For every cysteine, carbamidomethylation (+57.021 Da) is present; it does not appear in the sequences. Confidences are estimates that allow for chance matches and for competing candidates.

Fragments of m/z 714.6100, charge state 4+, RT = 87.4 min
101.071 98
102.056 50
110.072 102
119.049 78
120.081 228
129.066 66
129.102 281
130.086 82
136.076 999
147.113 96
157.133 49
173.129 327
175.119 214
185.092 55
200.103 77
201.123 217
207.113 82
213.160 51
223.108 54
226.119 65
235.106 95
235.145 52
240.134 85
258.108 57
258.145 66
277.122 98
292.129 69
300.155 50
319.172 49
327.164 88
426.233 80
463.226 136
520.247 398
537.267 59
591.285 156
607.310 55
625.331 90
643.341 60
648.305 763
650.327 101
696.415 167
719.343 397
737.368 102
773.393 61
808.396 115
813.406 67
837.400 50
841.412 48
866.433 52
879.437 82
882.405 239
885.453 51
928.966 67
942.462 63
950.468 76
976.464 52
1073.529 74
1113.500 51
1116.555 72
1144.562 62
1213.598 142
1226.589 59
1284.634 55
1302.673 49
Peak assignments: y_1 at 175.119, y_3 at 319.172, y_5 at 463.226, y_6 at 520.247, y_7 at 591.285, y_8 at 648.305, y_9 at 719.343, y_10 at 882.405, y_28^3 at 866.433, b_2 at 201.123, b_3 at 258.145, b_7 at 643.341, b_3-H2O at 240.134, b_4-H2O at 327.164, b_5-H2O at 426.233, b_7-H2O at 625.331, b_20-NH3^2 at 928.966, a_2 at 173.129, internal GA at 129.066, internal PS at 185.092, internal QA at 200.103, internal YA-CO at 207.113, internal YA at 235.106, internal YGA at 292.129, imm Q at 101.071, imm Y at 136.076
Sequences that fit:
  SLGSVQAPSYGARPVSSAASVYAGAGGSGSR picked at isotope +1	0.90
Modified residues: none | Elemental formula: C120H192N38O43 | Protein's organism: Homo sapiens | Order not fixed by the main ion series: S1-L2, S4-A7, P8-V21, G27-S28, G29-S30

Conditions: Source organism: Homo sapiens. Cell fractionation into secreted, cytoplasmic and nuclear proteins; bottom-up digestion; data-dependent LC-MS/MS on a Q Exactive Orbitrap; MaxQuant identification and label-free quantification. Recorded for this sample: strain: primary human umbilical vein endothelial cells (HUVEC); material: cells; extract: nuclear protein fraction; treatment: untreated control; method: Q Exactive, data-dependent label-free. Digested with trypsin. Fragmentation was carried out by HCD.